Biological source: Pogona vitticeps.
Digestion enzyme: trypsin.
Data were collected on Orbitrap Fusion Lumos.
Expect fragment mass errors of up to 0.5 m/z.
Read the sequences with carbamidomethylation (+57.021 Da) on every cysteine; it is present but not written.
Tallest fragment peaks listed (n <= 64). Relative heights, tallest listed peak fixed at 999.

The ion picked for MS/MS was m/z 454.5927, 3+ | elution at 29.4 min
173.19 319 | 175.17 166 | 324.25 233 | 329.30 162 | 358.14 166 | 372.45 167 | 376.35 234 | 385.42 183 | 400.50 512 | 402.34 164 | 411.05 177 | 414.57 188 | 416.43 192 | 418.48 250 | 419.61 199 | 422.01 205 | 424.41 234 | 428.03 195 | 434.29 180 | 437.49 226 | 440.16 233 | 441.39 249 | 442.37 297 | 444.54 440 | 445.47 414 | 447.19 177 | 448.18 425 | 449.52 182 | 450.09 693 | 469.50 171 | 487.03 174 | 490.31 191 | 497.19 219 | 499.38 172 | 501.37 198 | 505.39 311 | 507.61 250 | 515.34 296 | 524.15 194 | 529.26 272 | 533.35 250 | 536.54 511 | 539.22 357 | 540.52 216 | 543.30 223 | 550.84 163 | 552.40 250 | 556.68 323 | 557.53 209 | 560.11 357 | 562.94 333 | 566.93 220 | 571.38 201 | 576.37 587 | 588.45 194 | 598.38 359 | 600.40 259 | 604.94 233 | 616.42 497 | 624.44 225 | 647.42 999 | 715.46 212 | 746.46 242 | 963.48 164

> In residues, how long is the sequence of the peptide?
It has 13 residues.

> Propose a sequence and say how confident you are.
TKEGVTVAAEKTK [0.99]

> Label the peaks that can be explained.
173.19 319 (none) | 175.17 166 (none) | 324.25 233 (y6^2) | 329.30 162 (none) | 358.14 166 (none) | 372.45 167 (none) | 376.35 234 (y3) | 385.42 183 (none) | 400.50 512 (none) | 402.34 164 (none) | 411.05 177 (none) | 414.57 188 (none) | 416.43 192 (none) | 418.48 250 (none) | 419.61 199 (none) | 422.01 205 (none) | 424.41 234 (y8^2) | 428.03 195 (none) | 434.29 180 (none) | 437.49 226 (none) | 440.16 233 (none) | 441.39 249 (none) | 442.37 297 (none) | 444.54 440 (none) | 445.47 414 (none) | 447.19 177 (none) | 448.18 425 (none) | 449.52 182 (none) | 450.09 693 (none) | 469.50 171 (none) | 487.03 174 (none) | 490.31 191 (none) | 497.19 219 (none) | 499.38 172 (none) | 501.37 198 (none) | 505.39 311 (y4) | 507.61 250 (none) | 515.34 296 (b5) | 524.15 194 (none) | 529.26 272 (none) | 533.35 250 (none) | 536.54 511 (none) | 539.22 357 (none) | 540.52 216 (none) | 543.30 223 (none) | 550.84 163 (none) | 552.40 250 (none) | 556.68 323 (none) | 557.53 209 (none) | 560.11 357 (none) | 562.94 333 (none) | 566.93 220 (y11^2) | 571.38 201 (none) | 576.37 587 (y5) | 588.45 194 (none) | 598.38 359 (b6-18) | 600.40 259 (none) | 604.94 233 (none) | 616.42 497 (b6) | 624.44 225 (none) | 647.42 999 (y6) | 715.46 212 (b7) | 746.46 242 (y7) | 963.48 164 (none)

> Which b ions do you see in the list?
b5, b6 and b7.

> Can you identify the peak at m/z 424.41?
At m/z 424.41: y8^2, corresponding to the last 8 residues (TVAAEKTK), charge 2+.

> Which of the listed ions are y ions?
y3, y4, y5, y6, y7, y8 and y11.

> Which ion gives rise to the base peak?
The peak at m/z 647.42 comes from y6, that is, the last 6 residues (AAEKTK), charge 1+.